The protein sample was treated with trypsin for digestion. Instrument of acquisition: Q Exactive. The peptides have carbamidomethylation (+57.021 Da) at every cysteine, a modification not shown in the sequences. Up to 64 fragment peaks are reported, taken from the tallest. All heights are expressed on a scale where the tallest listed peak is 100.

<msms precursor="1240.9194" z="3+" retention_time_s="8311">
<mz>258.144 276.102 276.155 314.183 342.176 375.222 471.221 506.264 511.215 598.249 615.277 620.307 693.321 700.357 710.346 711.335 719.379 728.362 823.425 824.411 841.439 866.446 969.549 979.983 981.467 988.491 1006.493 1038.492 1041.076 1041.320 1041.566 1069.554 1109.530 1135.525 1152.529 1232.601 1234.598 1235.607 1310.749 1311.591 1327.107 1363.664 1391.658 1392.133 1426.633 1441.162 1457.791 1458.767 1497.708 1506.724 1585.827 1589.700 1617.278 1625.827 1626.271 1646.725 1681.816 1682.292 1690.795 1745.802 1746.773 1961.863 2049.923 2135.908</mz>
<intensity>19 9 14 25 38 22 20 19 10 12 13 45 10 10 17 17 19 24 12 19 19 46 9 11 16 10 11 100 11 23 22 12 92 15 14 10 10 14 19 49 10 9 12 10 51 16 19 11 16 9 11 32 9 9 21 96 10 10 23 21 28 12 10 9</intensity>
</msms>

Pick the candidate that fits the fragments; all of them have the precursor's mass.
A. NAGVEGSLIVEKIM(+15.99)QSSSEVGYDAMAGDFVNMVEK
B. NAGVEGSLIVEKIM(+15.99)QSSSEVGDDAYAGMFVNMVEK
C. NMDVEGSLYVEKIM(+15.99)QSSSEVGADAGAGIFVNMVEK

Which one? A, NAGVEGSLIVEKIM(+15.99)QSSSEVGYDAMAGDFVNMVEK.

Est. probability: 99%
Fragment annotation: 1038.492 is y9; 1646.725 is y15; 1109.530 is y10; 1426.633 is y13; 1311.591 is y12; 866.446 is y7; 620.307 is y5; 342.176 is b4; 1589.700 is y14; 314.183 is a4; 728.362 is b8; 375.222 is y3; 1745.802 is y16; 471.221 is b5; 719.379 is y6; 841.439 is b9; 258.144 is y2-H2O; 506.264 is y4; 1310.749 is b13; 824.411 is b9-NH3; 1457.791 is b14; 710.346 is b8-H2O; 711.335 is b8-NH3; 981.467 is y8; 276.155 is y2; 615.277 is b7; 823.425 is b9-H2O; 1069.554 is b11; 598.249 is b7-NH3; 1961.863 is y18; 979.983 is b19-NH3++; 1585.827 is b15; 511.215 is b6-NH3; 988.491 is b19++; 1232.601 is b24-NH3++; 1617.278 is y30-NH3++; 276.102 is internal M(+15.99)Q; 2135.908 is y20